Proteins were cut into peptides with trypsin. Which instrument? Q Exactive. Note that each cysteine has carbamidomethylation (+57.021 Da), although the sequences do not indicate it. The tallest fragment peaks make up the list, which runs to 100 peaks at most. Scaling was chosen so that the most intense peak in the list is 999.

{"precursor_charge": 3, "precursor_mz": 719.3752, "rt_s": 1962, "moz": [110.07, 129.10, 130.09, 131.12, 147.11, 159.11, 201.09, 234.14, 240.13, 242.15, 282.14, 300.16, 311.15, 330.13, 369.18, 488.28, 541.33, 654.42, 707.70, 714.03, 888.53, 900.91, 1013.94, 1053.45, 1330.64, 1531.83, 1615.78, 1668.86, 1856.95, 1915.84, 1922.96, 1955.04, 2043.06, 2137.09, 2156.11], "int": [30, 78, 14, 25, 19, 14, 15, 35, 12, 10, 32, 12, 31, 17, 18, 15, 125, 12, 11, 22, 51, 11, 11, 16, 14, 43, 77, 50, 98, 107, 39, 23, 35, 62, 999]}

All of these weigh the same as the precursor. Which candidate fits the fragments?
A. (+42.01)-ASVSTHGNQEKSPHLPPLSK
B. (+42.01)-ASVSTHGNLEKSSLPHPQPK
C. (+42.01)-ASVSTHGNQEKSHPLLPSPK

(A)

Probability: 0.99
Identified fragments:
* 147.11 = y1 +K
* 234.14 = y2 +S
* 541.33 = y5 +PPL
* 654.42 = y6 +L
* 888.53 = y8 +PH
* 488.28 = y9^2 +S
* 1531.83 = y14
* 1668.86 = y15 +H
* 1856.95 = y17 +ST
* 2043.06 = y19 +SV
* 201.09 = b2 +(+42.01)-AS
* 300.16 = b3 +V
* 1053.45 = b10
* 1615.78 = b15
* 1922.96 = b18 +PPL
* 129.10 = y1-18
* 130.09 = y1-17
* 282.14 = b3-18
* 369.18 = b4-18
* 2156.11 = parent
* 110.07 = imm(H)